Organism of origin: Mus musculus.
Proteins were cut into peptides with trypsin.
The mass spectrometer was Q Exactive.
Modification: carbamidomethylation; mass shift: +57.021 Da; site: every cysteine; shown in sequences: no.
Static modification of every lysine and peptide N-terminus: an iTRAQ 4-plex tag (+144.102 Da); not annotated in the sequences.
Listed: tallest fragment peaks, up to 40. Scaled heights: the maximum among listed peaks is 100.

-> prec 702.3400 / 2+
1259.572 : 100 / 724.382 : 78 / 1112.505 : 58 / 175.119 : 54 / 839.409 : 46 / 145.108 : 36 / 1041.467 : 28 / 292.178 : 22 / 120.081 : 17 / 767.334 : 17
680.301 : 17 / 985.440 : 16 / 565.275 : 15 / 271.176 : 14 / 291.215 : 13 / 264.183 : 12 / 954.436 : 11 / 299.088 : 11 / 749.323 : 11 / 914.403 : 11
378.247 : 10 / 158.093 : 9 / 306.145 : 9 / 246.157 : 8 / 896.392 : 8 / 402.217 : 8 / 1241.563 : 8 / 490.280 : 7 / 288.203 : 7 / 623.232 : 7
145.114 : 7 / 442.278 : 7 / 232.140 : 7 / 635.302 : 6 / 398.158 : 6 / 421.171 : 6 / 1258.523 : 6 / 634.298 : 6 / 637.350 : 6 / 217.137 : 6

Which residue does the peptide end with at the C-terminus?
Arginine, R.

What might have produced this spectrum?
FASDDSFAMIR, 0.99

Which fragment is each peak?
| m/z | ion |
|---|---|
| 120.081 | immonium F |
| 145.108 | tag ion |
| 158.093 | y1-17 |
| 175.119 | y1 |
| 264.183 | a1 |
| 271.176 | y2-17 |
| 288.203 | y2 |
| 292.178 | b1 |
| 306.145 | internal-SFA |
| 402.217 | y3-17 |
| 421.171 | internal-DSFA |
| 490.280 | y4 |
| 565.275 | b4 |
| 637.350 | y5 |
| 680.301 | b5 |
| 724.382 | y6 |
| 749.323 | b6-18 |
| 767.334 | b6 |
| 839.409 | y7 |
| 896.392 | b7-18 |
| 914.403 | b7 |
| 954.436 | y8 |
| 985.440 | b8 |
| 1041.467 | y9 |
| 1112.505 | y10 |

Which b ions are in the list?
b1, b4, b5, b6, b7 and b8.

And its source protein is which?
Succinyl-CoA:3-ketoacid coenzyme A transferase 2A, mitochondrial (Oxct2a, Q9JJN4), residues 378 to 388; it is shared, with other genes numbering 1.

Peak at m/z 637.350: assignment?
The m/z 637.350 peak is y5, meaning the last 5 residues (FAMIR), charge 1+.

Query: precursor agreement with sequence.
The calculated m/z comes out at 702.3409, for an error of -1.3 ppm.